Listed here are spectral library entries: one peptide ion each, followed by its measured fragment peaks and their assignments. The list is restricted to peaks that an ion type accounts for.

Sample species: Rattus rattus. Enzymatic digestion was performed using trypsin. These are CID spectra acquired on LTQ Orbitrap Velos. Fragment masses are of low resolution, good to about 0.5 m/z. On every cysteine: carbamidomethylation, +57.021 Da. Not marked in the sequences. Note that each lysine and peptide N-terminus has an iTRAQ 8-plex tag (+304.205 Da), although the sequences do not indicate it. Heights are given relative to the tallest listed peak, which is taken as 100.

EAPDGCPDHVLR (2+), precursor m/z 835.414
406.35 : 3 a1
434.30 : 56 b1
435.27 : 5 b1 M+1
505.32 : 43 b2
524.35 : 96 y4
525.31 : 19 y4 M+1
699.47 : 3 b4-H2O
717.44 : 67 b4
736.49 : 17 y6
737.55 : 3 y6 M+1
774.46 : 2 b5
906.51 : 3 a6
934.51 : 9 b6
935.51 : 11 y8-H2O
953.52 : 100 y8
954.55 : 34 y8 M+1
1068.62 : 6 y9
1069.56 : 2 y9 M+1
1128.58 : 3 b8-H2O
1146.54 : 59 b8
1147.53 : 37 b8 M+1
1165.55 : 65 y10
1166.55 : 37 y10 M+1
1218.57 : 5 y11-H2O
1236.59 : 43 y11
1237.58 : 24 y11 M+1
1283.63 : 3 b9
1382.62 : 2 b10
1495.75 : 4 b11
1496.70 : 3 b11 M+1
Assignment confidence: 99%

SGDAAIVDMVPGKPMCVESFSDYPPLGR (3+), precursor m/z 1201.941
442.31 : 100 y4
449.40 : 28 b2
564.48 : 43 b3
635.48 : 39 b4
700.45 : 8 b12-H2O²⁺
702.52 : 34 y6
819.54 : 87 b6
918.61 : 46 b7
919.65 : 8 b7 M+1
1033.72 : 64 b8
1138.72 : 35 y10
1164.69 : 62 b9
1263.75 : 79 b10
1754.94 : 29 y15
1756.02 : 23 y15 M+1
Assignment confidence: 99%

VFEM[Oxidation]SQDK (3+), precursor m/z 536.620
391.51 : 10 y4²⁺
404.42 : 82 b1
405.43 : 10 b1 M+1
414.45 : 12 b4²⁺
451.43 : 100 y1
452.46 : 14 y1 M+1
464.92 : 9 y5²⁺
551.40 : 28 b2
552.40 : 7 b2 M+1
566.39 : 99 y2
567.39 : 20 y2 M+1
579.47 : 29 b7²⁺
603.04 : 23 y7²⁺
652.55 : 24 a3
677.47 : 6 y3-NH3
680.47 : 29 b3
681.43 : 9 b3 M+1
694.53 : 18 y3
781.52 : 12 y4
809.53 : 47 b4-H2O
810.51 : 19 b4-H2O M+1
827.49 : 20 b4
828.49 : 6 b4 M+1
914.54 : 7 b5
Assignment confidence: 99%

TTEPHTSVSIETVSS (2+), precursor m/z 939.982
406.35 : 2 b1
507.32 : 2 b2
570.51 : 11 b8-H2O²⁺
614.06 : 13 b9-H2O²⁺
618.43 : 3 b3-H2O
635.40 : 2 y6
636.44 : 17 b3
637.42 : 3 b3 M+1
670.47 : 13 b10-H2O²⁺
744.18 : 26 b11²⁺
785.68 : 100 b12-H2O²⁺
794.68 : 18 b12²⁺
835.24 : 27 b13-H2O²⁺
844.03 : 4 b13²⁺
870.59 : 6 b5
878.75 : 13 b14-H2O²⁺
953.66 : 2 b6-H2O
971.64 : 2 b6
972.64 : 1 b6 M+1
1058.64 : 2 b7
1139.67 : 5 b8-H2O
1157.67 : 10 b8
1158.70 : 4 b8 M+1
1243.66 : 5 y12
1339.74 : 2 b10-H2O
1357.74 : 3 b10
1358.72 : 2 b10 M+1
Assignment confidence: 99%